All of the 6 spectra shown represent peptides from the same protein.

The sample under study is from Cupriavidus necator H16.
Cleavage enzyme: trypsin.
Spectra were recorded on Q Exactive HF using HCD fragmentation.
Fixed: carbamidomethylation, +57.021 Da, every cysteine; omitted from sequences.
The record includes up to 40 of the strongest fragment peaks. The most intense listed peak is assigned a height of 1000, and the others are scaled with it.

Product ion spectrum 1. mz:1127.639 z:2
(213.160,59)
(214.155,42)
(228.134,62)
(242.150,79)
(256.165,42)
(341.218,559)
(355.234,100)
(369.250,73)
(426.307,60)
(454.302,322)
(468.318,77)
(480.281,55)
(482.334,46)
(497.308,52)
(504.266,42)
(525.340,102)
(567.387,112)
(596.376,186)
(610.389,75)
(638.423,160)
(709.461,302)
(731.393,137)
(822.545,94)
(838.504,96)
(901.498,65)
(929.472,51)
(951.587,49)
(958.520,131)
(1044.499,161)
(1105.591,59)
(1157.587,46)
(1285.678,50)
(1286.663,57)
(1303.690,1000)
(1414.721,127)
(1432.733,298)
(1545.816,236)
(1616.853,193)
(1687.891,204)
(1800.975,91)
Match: LVQIIAALEPTFGGINLEDIK (0.99)
Peak identities:
213.160  b2
214.155  int QI-CO
228.134  int VQ
242.150  int QI
256.165  int IAA
341.218  b3
355.234  int QII
369.250  int IIAA
426.307  a4
454.302  b4
504.266  y4
567.387  b5
638.423  b6
709.461  b7
731.393  y6
822.545  b8
901.498  y8
951.587  b9
958.520  y9
1105.591  y10
1285.678  y12-H2O
1286.663  y12-NH3
1303.690  y12
1414.721  y13-H2O
1432.733  y13
1545.816  y14
1616.853  y15
1687.891  y16
1800.975  y17

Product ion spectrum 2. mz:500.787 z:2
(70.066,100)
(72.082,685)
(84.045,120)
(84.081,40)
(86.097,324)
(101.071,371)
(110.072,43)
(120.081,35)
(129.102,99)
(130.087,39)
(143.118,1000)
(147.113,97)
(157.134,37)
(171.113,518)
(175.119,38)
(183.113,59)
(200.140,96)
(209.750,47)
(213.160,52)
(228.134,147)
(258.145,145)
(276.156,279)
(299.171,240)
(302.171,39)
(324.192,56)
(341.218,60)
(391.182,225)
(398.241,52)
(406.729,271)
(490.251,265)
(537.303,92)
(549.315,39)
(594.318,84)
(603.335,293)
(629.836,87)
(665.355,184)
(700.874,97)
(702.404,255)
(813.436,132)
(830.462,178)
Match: AVQVIVDEK (0.99)
Peak identities:
72.082  Imm-V
84.045  Imm-E-H2O
84.081  Imm-K-NH3
86.097  Imm-L/I
101.071  Imm-Q
129.102  y1-H2O
130.087  y1-NH3
143.118  a2
147.113  y1
171.113  b2
200.140  int VQ-CO
213.160  int VI
228.134  int VQ
258.145  y2-H2O
276.156  y2
299.171  b3
302.171  y5^2+
341.218  int QVI
391.182  y3
398.241  b4
406.729  y7-H2O^2+
490.251  y4
603.335  y5
702.404  y6
813.436  y7-NH3
830.462  y7

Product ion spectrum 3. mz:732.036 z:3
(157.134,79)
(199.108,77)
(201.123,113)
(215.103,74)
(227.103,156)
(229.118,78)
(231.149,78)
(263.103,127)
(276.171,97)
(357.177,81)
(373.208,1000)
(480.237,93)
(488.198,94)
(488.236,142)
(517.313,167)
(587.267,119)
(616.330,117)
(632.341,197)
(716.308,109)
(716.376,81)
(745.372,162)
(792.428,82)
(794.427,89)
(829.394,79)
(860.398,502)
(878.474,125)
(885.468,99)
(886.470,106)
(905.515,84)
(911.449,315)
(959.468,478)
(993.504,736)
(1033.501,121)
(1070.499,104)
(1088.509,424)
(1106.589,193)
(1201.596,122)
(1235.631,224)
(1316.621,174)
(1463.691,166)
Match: KFAGIDVFDIEVDEKDPEK (0.99)
Peak identities:
199.108  int PE-CO
201.123  int ID-CO
215.103  int DV
227.103  int PE
229.118  int ID
263.103  int FD
276.171  b2
357.177  int AGID
373.208  y3
480.237  y8^2+
488.198  int DEKD
488.236  y4
517.313  b5
616.330  y5
632.341  b6
745.372  y6
860.398  y7
878.474  b8
911.449  b16^2+
959.468  y8
993.504  b9
1033.501  y18^2+
1070.499  y9-H2O
1088.509  y9
1106.589  b10
1201.596  y10
1235.631  b11
1316.621  y11
1463.691  y12

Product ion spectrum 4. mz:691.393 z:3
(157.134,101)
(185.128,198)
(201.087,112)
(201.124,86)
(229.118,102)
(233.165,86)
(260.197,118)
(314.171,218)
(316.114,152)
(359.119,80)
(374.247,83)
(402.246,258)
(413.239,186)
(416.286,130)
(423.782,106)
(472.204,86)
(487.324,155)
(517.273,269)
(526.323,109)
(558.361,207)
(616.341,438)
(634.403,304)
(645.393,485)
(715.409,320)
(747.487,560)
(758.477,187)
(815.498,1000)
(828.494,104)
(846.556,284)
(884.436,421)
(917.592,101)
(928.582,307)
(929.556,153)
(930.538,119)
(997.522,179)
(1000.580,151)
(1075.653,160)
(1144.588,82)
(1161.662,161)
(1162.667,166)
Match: LAEVIDGADIFLGLSAAGVLK (0.99)
Peak identities:
157.134  a2
185.128  b2
201.087  int AE
201.124  int LS
229.118  int EV
260.197  y2
314.171  b3
359.119  int DGAD
374.247  int IFL
413.239  b4
416.286  y4
487.324  y5
526.323  b5
558.361  y6
645.393  y7
758.477  y8
815.498  y9
884.436  b9
928.582  y10
997.522  b10
1075.653  y11
1144.588  b11

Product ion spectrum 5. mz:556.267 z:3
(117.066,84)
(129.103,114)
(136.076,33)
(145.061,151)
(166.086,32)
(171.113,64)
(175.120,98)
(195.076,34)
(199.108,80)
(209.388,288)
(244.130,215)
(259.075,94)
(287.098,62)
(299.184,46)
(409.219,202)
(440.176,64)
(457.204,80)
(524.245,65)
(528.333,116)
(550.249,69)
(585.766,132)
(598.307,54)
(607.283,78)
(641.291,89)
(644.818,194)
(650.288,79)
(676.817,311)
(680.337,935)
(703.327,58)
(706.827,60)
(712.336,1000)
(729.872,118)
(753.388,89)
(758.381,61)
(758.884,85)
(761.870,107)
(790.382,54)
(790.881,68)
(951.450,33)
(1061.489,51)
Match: SGVAARPIEDM(ox)DAYR (0.99)
Peak identities:
117.066  a2
136.076  Imm-Y
145.061  b2
171.113  int VA
175.120  y1
244.130  b3
299.184  int AAR
409.219  y3
524.245  y4
607.283  y5-CH4SO
644.818  y11-CH4SO^2+
676.817  y11^2+
680.337  y12-CH4SO^2+
703.327  y12-H2O^2+
712.336  y12^2+
729.872  y13-CH4SO^2+
758.381  y14-CH4SO^2+
758.884  y14-CH4SO^2+ isotope
761.870  y13^2+
790.382  y14^2+
790.881  y14^2+ isotope
1061.489  y9-CH4SO

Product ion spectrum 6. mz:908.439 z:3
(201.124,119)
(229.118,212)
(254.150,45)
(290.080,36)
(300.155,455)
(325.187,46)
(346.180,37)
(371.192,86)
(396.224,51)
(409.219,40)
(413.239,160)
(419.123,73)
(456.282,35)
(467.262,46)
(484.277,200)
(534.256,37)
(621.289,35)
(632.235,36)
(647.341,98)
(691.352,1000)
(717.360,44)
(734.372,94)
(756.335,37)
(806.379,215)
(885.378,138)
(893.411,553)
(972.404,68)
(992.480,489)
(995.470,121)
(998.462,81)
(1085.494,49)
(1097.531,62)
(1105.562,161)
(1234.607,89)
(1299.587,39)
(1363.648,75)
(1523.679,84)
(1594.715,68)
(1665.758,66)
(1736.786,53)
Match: DLALAYSPGVAAACEEIVSDPANSFR (0.99)
Peak identities:
201.124  a2
229.118  b2
254.150  int PGV
290.080  int CE
300.155  b3
325.187  int PGVA
346.180  y6^2+
396.224  int PGVAA
409.219  y3
413.239  b4
419.123  int CEE
456.282  a5
467.262  int PGVAAA
484.277  b5
647.341  b6
691.352  y6
734.372  b7
806.379  y7
893.411  y8
992.480  y9
995.470  y19^2+
1105.562  y10
1234.607  y11
1363.648  y12
1523.679  y13
1594.715  y14
1665.758  y15
1736.786  y16

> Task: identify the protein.
Malic enzyme (NAD-binding) (maeA, Q0K6Z3).

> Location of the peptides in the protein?
DLALAYSPGVAAACEEIVSDPANSFR (50-75), KFAGIDVFDIEVDEKDPEK (116-134), LVQIIAALEPTFGGINLEDIK (135-155), LAEVIDGADIFLGLSAAGVLK (265-285), SGVAARPIEDMDAYR (418-432), AVQVIVDEK (476-484).

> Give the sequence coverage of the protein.
Out of 774 residues, 111; that is 14%.